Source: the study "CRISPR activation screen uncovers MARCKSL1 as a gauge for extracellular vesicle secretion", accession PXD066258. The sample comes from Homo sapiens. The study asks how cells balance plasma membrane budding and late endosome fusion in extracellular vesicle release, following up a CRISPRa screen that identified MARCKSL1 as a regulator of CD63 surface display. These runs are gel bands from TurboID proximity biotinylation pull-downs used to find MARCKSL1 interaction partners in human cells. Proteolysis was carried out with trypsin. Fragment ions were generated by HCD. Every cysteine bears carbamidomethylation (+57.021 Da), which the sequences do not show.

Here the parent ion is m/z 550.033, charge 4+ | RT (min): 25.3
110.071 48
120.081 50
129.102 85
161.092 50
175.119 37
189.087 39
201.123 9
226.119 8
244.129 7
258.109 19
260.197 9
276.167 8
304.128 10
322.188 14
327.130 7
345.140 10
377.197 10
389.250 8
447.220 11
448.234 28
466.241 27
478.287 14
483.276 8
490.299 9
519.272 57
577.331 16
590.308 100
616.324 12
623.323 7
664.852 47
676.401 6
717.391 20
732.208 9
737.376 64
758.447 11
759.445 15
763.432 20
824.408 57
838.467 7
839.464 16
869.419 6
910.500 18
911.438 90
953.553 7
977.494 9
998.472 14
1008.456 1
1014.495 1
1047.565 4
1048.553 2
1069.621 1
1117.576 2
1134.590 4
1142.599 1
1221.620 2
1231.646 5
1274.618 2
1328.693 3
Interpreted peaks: 110.07 is immonium H, 120.08 is immonium F, 175.12 is y1, 276.17 is y2, 389.25 is y3, 490.30 is y4, 577.33 is y5, 616.32 is y11^2, 664.85 is y12^2, 676.40 is y6, 763.43 is y7, 869.42 is b7, 910.50 is y8, 1047.57 is y9, 1134.59 is y10, 1231.65 is y11, 1328.69 is y12
Possible sequences:
1. LLM[+15.9949]HETQPPSHFSVSTITR (prob. 99%)
PTMs: oxidation on M3; Elemental formula: C96H153N27O30S; Calculated monoisotopic mass: 2196.0997 Da; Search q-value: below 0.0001; Precursor neutral mass: 2196.103 Da; Stretches of unproven order: L1-Q7